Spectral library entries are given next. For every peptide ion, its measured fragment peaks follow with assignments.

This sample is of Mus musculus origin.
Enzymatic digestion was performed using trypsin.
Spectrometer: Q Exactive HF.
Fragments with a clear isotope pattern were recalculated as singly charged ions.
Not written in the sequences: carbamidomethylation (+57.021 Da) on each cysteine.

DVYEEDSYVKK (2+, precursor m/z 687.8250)
102.197 8
104.143 15
115.218 8
118.493 14
122.961 8
128.618 8
129.103 15 y1-H2O
136.024 15
136.076 66 immonium Y
145.526 8
147.113 21 y1
150.749 8
157.293 8
168.391 8
178.054 81
183.150 26
187.108 100 a2
203.444 10
211.145 23
215.103 18 b2
220.338 10
249.994 9
266.607 12
275.208 10 y2
321.117 8
490.242 9 y8-H2O^2
574.333 10
580.780 26 y9^2
586.521 8
608.316 34
611.463 9
627.111 11
648.287 9
785.135 9
814.954 9
868.442 20 y7
982.634 9
997.484 11 y8
1004.482 38
1237.530 13
Confidence: confident

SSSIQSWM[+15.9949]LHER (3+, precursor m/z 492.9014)
101.071 13 immonium Q
102.055 19 immonium E
120.081 47
127.616 6
129.066 12
129.102 28
136.076 28
143.118 13
147.076 29 a2
147.112 9
156.648 6
157.061 11 b2-H2O
171.113 31
173.128 44
175.071 26 b2
175.119 16 y1
185.165 9
187.144 6
199.180 6
201.123 28
207.113 31
211.324 5
229.118 22
230.611 42
244.093 10 b3-H2O
263.138 79
264.142 100
272.171 5
284.196 8
304.161 9 y2
441.219 8 y3
442.062 7
475.062 9
476.065 10
554.304 6 y4
601.330 11
757.312 5
813.482 5
974.446 6 y7
1201.832 7
Confidence: confident

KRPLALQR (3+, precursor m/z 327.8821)
101.071 5 immonium Q
110.072 14
112.087 10 immonium R-NH3
115.087 7
116.071 7
120.595 6
129.102 20
136.076 8
157.108 5 y1-H2O
157.133 14
158.092 8 y1-NH3
174.992 35
175.119 56 y1
183.149 26 int(PL-CO)
185.103 26
208.634 6 y3^2
209.128 10
211.144 6 int(PL)
225.663 81
234.176 9
239.660 9 b4-NH3^2
268.177 46 b2-NH3
269.124 7
275.179 11 b5-NH3^2
282.156 13
285.167 6 y2-H2O
286.151 31 y2-NH3
303.177 100 y2
339.250 11
381.224 5
399.235 5 y3-NH3
416.261 85 y3
450.319 16
478.313 42 b4-NH3
487.299 59 y4
521.356 28
549.351 40 b5-NH3
566.377 7 b5
600.382 11 y5
853.537 24 y7
Confidence: confident

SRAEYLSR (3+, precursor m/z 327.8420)
102.056 4 immonium E
110.072 18
112.088 6 immonium R-NH3
115.087 3
129.103 39
136.076 88 immonium Y
147.113 4
157.098 5
158.093 12 b3^2
174.993 20
175.120 47 y1
185.093 3
201.088 4 int(AE)
201.124 4 int(LS)
227.115 22 b2-NH3
229.304 5
244.141 18 b2
245.125 11 y2-NH3
251.001 3
262.152 100 y2
272.173 7
281.144 5
287.184 9 a3
288.204 8
315.179 14 b3
357.226 8 y3-H2O
369.226 21
375.236 55 y3
386.216 11
416.227 22 a4
444.222 83 b4
497.321 4
499.301 9
538.300 12 y4
556.322 36
561.280 5
579.291 15
589.276 4 b5-H2O
608.289 4
653.413 4
Confidence: confident

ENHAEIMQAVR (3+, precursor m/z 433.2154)
102.055 5 a1
104.053 24 immonium M
104.133 7
110.072 4 immonium H
120.081 22
129.103 40
136.011 6
136.076 8
143.118 29
157.134 9
158.093 7 y1-NH3
169.134 12
171.113 5
175.119 31 y1
183.150 7
185.128 5
201.124 5
208.954 60
210.951 100
212.948 15
228.141 8
228.864 17
267.090 25
320.920 22
322.917 18
345.225 44 y3
347.658 4 b6^2
348.160 5
400.231 41
452.190 6 b4
456.257 22 y4-NH3
473.284 55 y4
563.222 20 b5-H2O
581.233 23 b5
604.326 8 y5
646.362 5
659.392 5
676.306 6 b6-H2O
680.327 5
694.312 49 b6
Confidence: confident

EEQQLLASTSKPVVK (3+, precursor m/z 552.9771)
101.072 38 immonium Q
102.056 12 a1
129.066 14
129.103 46 y1-H2O
147.113 53 y1
183.114 10
185.129 11
195.077 27
199.181 17
201.124 54
213.088 30
216.099 11
229.119 100
229.844 41
231.098 13 a2
240.099 49
241.083 51 b2-H2O
257.125 13
258.109 14
287.136 32
358.162 59
369.142 33 b3-H2O
369.179 15
388.257 11
423.259 15 y8^2
442.304 52 y4
455.270 10
458.778 24 y9^2
515.322 51 y10^2
571.862 12 y11^2
614.353 69
615.356 74
629.262 9
704.375 45
758.481 15 y7
845.512 33 y8
875.438 19
916.548 41 y9
990.464 40
1057.536 21
Confidence: confident